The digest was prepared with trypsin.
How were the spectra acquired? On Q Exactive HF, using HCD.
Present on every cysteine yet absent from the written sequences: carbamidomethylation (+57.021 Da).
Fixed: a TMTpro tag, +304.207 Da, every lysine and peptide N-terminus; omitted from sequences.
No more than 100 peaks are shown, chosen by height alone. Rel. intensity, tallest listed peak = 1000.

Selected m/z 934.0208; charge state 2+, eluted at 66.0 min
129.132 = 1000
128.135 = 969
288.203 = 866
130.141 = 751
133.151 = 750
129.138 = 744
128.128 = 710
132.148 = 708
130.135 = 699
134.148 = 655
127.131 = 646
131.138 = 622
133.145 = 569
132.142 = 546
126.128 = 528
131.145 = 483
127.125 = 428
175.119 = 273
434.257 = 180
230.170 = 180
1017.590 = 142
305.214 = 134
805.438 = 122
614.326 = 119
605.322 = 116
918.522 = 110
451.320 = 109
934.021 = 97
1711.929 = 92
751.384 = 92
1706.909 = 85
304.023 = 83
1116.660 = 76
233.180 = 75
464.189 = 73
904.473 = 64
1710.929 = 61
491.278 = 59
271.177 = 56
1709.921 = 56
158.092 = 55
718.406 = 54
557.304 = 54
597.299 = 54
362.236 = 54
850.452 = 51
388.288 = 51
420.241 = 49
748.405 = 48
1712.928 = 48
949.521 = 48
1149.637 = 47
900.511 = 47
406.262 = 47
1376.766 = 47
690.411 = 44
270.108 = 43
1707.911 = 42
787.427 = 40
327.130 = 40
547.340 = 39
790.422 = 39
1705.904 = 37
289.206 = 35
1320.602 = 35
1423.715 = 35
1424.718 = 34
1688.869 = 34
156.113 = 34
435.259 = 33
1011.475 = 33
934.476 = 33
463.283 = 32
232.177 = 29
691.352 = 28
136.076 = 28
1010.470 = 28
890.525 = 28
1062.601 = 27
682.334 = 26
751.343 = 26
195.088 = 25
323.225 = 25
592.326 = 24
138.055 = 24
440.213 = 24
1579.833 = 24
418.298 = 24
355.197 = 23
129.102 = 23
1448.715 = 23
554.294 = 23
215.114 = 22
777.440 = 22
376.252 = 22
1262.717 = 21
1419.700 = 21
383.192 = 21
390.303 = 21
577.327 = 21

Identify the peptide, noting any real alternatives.
GENLSLVVHGPGDIR, 99%

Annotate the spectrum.
175.119,y1
288.203,y2
557.304,y5
614.326,y6
751.384,y7
850.452,y8
949.521,y9
1062.601,y10
1149.637,y11
1262.717,y12
1376.766,y13
362.236,b1
491.278,b2
605.322,b3
718.406,b4
805.438,b5
918.522,b6
1017.590,b7
1116.660,b8
1579.833,b13
790.422,b13²⁺
158.092,y1-NH3
271.177,y2-NH3
597.299,y6-NH3
787.427,b5-H2O
900.511,b6-H2O
463.283,a2
577.327,a3
690.411,a4
777.440,a5
890.525,a6
934.021,p²⁺
195.088,int(HG)
270.108,int(PGD)
327.130,int(GPGD)
383.192,int(PGDI)
305.214,intact tag
126.128,reporter ion
127.125,reporter ion
127.131,reporter ion
128.128,reporter ion
128.135,reporter ion
129.132,reporter ion
129.138,reporter ion
130.135,reporter ion
130.141,reporter ion
131.138,reporter ion
131.145,reporter ion
132.142,reporter ion
132.148,reporter ion
133.145,reporter ion
133.151,reporter ion
134.148,reporter ion
289.206,y2 isotope

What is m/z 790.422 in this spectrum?
The annotation at m/z 790.422 is b13²⁺, which stands for the first 13 residues (GENLSLVVHGPGD), charge 2+.

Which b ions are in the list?
b1, b2, b3, b4, b5, b6, b7, b8 and b13.